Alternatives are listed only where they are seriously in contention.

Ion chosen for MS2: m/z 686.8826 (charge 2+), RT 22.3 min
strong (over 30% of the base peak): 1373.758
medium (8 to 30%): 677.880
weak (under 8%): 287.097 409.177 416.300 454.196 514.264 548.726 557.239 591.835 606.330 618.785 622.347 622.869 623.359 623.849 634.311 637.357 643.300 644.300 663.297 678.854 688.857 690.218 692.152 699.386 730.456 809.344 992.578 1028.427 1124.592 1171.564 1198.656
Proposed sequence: ELRDENSLLKR
Certainty: 0.90
Modifications: none | Elemental formula: C57H101N19O20 | Calculated monoisotopic mass: 1371.7470 Da | Mass error: +2.6 ppm | Matched intensity: 11% | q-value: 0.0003 | Observed mass: 1371.751 Da | Order taken from the database: L2-D4, N6-L8, L9-K10
Labelled peaks:
* 677.880 = prec-H2O^2
* 730.456 = y6
* 514.264 = b4
* 416.300 = y3
* 622.347 = y10^2
* 1198.656 = b10
* 643.300 = b5

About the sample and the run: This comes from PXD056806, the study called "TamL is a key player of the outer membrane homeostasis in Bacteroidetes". The sample under study is from Flavobacterium johnsoniae. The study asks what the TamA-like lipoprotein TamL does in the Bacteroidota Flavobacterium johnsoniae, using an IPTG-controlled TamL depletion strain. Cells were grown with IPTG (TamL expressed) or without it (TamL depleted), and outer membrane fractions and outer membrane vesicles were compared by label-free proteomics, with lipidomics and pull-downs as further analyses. Recorded for this sample: medium: CYE medium. The sample was digested using trypsin. Acquisition instrument: timsTOF Pro.